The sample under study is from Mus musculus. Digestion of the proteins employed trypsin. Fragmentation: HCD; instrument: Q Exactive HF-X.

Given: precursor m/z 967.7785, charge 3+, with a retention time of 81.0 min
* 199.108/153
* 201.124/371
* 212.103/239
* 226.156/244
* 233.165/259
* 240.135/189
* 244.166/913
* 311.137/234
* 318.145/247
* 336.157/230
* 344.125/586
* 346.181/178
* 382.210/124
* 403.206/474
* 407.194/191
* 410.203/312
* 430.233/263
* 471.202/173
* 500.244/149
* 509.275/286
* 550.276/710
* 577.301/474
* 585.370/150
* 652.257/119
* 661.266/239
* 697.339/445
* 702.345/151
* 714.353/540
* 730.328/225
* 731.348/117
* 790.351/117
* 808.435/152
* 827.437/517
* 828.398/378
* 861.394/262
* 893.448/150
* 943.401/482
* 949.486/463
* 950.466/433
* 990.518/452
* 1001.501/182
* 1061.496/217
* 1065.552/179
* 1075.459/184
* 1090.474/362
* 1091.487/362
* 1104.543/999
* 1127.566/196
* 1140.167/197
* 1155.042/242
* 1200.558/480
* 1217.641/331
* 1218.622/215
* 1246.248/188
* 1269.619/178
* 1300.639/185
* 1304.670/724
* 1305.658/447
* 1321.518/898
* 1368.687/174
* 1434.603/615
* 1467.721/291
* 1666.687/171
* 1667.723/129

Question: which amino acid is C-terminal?
Lysine (K)

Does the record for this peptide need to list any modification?
No, none.

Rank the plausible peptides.
  TSFAWHTEDMDLYSINYLHFGEPK, confident

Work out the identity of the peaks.
1104.543 -> y9, 244.166 -> y2, 1321.518 -> b11, 1304.670 -> y11, 1434.603 -> b12, 714.353 -> y6, 827.437 -> y7, 577.301 -> y5, 990.518 -> y8, 697.339 -> y6-NH3, 201.124 -> int SI, 1217.641 -> y10, 1467.721 -> y12, 430.233 -> y4, 318.145 -> b3-H2O, 226.156 -> y2-H2O, 1155.042 -> y19++, 661.266 -> b11++, 336.157 -> b3, 730.328 -> b6, 407.194 -> b4, 1075.459 -> b9, 471.202 -> int HFGE, 1666.687 -> b14-H2O, 652.257 -> b11-H2O++

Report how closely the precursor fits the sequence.
Calculated m/z 967.7778 implies an error of +0.7 ppm.

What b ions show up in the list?
b3, b4, b6, b9, b11 and b12.